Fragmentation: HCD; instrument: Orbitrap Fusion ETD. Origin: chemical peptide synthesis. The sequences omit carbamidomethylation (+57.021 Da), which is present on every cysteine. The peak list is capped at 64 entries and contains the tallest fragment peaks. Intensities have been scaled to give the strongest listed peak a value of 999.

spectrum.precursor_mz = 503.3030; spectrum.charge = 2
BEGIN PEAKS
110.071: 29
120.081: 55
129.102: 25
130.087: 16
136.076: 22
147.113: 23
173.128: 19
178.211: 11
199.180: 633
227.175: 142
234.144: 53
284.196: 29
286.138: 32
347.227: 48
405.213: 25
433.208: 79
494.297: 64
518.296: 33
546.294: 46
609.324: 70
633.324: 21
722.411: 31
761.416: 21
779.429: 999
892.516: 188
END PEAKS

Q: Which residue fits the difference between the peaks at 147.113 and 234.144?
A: The distance between the peaks is 87.031, which fits the residue mass of serine (S), 87.032.

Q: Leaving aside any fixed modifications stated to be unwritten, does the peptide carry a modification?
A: Negative.

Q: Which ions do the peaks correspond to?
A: 120.081: immonium F; 129.102: y1-H2O; 130.087: y1-NH3; 147.113: y1; 199.180: a2; 227.175: b2; 234.144: y2; 284.196: b3; 286.138: GID internal; 347.227: y3; 433.208: GIDF internal; 494.297: y4; 609.324: y5; 722.411: y6; 761.416: y7-H2O; 779.429: y7; 892.516: y8

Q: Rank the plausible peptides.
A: {"IIGIDFLSK": "confident, 99%"}

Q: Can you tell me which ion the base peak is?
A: Peak at m/z 779.429, assigned y7: the last 7 residues (GIDFLSK), charge 1+.

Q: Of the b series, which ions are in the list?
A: b2 and b3.

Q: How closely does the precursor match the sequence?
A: The error is +0.8 ppm relative to the theoretical m/z of 503.3026.